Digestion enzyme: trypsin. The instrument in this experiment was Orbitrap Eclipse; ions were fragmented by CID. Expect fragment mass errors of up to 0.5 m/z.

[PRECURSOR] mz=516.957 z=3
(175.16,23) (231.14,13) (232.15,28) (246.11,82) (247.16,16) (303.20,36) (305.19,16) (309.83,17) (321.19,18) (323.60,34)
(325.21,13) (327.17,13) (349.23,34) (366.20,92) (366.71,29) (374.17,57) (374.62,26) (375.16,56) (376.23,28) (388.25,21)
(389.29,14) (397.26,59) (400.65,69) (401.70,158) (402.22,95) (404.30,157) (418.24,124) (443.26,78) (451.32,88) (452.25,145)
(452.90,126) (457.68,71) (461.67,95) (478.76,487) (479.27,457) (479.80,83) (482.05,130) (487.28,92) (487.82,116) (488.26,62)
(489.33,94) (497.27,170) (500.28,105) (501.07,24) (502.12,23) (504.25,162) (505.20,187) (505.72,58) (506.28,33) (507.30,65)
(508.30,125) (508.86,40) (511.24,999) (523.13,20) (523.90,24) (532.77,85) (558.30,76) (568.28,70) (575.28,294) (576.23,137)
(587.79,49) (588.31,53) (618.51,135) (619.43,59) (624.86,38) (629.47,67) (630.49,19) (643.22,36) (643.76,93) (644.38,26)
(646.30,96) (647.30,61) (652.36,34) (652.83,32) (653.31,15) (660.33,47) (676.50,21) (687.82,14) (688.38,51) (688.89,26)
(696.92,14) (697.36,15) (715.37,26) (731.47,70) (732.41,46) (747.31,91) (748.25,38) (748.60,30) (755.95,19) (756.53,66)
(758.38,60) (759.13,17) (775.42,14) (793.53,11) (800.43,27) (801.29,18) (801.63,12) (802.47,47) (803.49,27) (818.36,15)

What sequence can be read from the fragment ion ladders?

The neutral mass is 1547.849 Da for the 3+ precursor at m/z 516.957.

The y series goes from the C-terminus, and its starting value is water plus a proton (19.018):
y1 175.16: +156.14 = R
y2 246.11: +70.95 = A
y4 504.25: +258.14 = a gap consistent with E + E
y5 575.28: +71.03 = A
y6 646.30: +71.02 = A
y7 747.31: +101.01 = T
y8 818.36: +71.05 = A
Whole peptide (MH+) minus the last y ion: 730.50 = an open gap

The b ladder begins at 1.007 (a proton) and is read from the N-terminus:
b1 418.24: +417.23 = L/I with the terminal +304.21
b2 489.33: +71.09 = A
b3 618.51: +129.18 = E
b4 731.47: +112.96 = L/I
b5 802.47: +71.00 = A

Partial sequence: [TMTpro]-LAELATAA<gap 258.14>AR. I and L are not distinguished.

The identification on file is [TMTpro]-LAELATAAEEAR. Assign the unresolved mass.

258.14: EE, 258.085 by calculation
Its calculated mass is 1547.848 Da, and the precursor gives 1547.849.

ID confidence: 99%
Peak assignments: 175.16 [y1]; 246.11 [y2]; 504.25 [y4]; 575.28 [y5]; 646.30 [y6]; 747.31 [y7]; 374.17 [y7²⁺]; 818.36 [y8]; 418.24 [b1]; 489.33 [b2]; 618.51 [b3]; 731.47 [b4]; 802.47 [b5]; 452.25 [b6²⁺]; 487.82 [b7²⁺]; 478.76 [b7-H2O²⁺]; 511.24 [precursor-H2O³⁺]; 576.23 [y5 13C]; 619.43 [b3 13C]; 748.25 [y7 13C]; 803.49 [b5 13C]